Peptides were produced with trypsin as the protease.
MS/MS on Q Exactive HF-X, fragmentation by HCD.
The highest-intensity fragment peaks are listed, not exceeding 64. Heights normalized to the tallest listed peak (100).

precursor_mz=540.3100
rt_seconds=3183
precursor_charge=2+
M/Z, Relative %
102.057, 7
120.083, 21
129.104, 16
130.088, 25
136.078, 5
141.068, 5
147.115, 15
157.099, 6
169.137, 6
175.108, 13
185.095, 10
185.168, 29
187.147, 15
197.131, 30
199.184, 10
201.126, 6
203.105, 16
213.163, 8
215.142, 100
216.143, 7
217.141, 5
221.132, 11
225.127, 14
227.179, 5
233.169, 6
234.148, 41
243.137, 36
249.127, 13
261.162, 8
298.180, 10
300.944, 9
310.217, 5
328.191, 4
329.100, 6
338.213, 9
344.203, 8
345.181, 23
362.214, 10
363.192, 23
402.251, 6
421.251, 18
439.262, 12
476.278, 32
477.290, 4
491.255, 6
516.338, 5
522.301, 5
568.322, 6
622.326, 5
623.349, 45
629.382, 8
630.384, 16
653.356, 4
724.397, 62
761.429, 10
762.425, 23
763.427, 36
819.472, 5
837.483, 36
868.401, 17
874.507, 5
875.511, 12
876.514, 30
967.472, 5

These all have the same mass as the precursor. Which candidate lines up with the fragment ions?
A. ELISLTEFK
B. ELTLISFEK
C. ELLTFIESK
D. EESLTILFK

Option C.

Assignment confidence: high
What each peak is:
y1: 147.115
y2: 234.148
y3: 363.192
y4: 476.278
y5: 623.349
y6: 724.397
y7: 837.483
b2: 243.137
y1-H2O: 129.104
y1-NH3: 130.088
y3-H2O: 345.181
y7-H2O: 819.472
b2-H2O: 225.127
b3-H2O: 338.213
b4-H2O: 439.262
a1: 102.057
a2: 215.142
int(LL-CO): 199.184
int(TF-CO): 221.132
int(LL): 227.179
int(FI-CO): 233.169
int(TF): 249.127
int(FI): 261.162
int(LTF-H2O): 344.203
int(LTF): 362.214
int(TFIE): 491.255
F immonium: 120.083